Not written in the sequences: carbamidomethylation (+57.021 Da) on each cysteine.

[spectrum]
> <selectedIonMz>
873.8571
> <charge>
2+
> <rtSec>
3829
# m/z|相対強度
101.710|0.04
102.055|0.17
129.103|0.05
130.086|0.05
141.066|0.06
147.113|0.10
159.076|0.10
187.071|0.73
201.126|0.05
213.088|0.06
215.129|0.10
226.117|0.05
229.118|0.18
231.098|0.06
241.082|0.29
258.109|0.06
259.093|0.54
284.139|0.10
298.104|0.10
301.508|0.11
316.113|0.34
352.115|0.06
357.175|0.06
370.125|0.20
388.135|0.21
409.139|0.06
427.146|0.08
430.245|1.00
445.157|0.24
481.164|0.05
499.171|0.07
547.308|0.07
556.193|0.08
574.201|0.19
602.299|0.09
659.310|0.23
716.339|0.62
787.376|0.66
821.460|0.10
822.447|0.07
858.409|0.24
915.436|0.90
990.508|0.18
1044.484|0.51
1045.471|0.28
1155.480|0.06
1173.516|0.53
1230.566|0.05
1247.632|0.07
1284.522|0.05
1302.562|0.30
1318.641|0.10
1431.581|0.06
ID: GEEEEEEGAAGGGDPWK [almost certain]
Modifications: none; Chemical formula: C72H103N19O32; Theoretical neutral mass: 1745.7017 Da; Precursor error: -1.1 ppm; Share of listed intensity explained: 82%; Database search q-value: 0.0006; Measured neutral mass: 1745.700 Da; Residues whose order the peaks leave open: G1-E2, G13-D14, P15-W16
Peak identities: y3 = 430.245; y10 = 915.436; b2 = 187.071; y8 = 787.376; y7 = 716.339; internal EE = 259.093; y12 = 1173.516; y11 = 1044.484; b3 = 316.113; y13 = 1302.562; internal EE-H2O = 241.082; y9 = 858.409; b4 = 445.157; y6 = 659.310; internal EEE = 388.135; internal EEE-H2O = 370.125; b5 = 574.201; imm(E) = 102.055; a2 = 159.076; internal PW = 284.139; b3-H2O = 298.104; y1 = 147.113; y5 = 602.299; b5-H2O = 556.193; b4-H2O = 427.146; internal EE-CO = 231.098; internal DP = 213.088; internal EGA = 258.109; y1-NH3 = 130.086; y1-H2O = 129.103

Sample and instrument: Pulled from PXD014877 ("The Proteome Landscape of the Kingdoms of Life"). Recorded for this sample: organism: Gallus gallus; fraction: high-pH fraction 7. The peptides come from proteins digested with trypsin. Fragmentation: HCD; instrument: Q Exactive.